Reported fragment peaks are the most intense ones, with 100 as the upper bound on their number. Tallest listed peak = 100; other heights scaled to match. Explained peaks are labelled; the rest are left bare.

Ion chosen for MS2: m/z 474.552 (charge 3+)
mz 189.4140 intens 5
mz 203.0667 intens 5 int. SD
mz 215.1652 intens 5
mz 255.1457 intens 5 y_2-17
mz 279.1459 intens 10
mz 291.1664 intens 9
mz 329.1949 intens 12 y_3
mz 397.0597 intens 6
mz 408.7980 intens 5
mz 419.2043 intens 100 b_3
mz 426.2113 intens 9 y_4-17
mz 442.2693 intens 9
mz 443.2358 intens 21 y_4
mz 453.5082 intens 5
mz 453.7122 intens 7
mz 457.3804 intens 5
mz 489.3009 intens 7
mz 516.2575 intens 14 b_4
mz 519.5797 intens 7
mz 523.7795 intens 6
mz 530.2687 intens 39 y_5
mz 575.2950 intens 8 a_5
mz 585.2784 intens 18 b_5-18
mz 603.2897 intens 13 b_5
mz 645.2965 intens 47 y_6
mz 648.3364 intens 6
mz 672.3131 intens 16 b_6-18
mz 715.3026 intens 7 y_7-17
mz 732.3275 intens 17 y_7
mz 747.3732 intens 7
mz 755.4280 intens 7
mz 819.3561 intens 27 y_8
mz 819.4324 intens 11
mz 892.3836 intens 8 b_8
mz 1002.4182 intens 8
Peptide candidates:
#1 RFDPSSSDSNGPR [99%]
Modifications: none
Monoisotopic mass: 1420.6331 Da
Explained intensity: 75%
From protein: Exosome complex exonuclease RRP6 (RRP6, Q12149)
Position in protein: 703-715
Species: Saccharomyces cerevisiae
Measured neutral mass: 1420.634 Da
Order not fixed by the main ion series: R1-D3, G11-R13

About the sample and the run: Taxonomy: Saccharomyces cerevisiae. The sample: material: affinity pull-down eluate. Digestion was done with trypsin. Which instrument? Orbitrap Fusion Lumos. These are deconvoluted peaks, so an ion of higher charge, the precursor included, can appear at its 1+ m/z.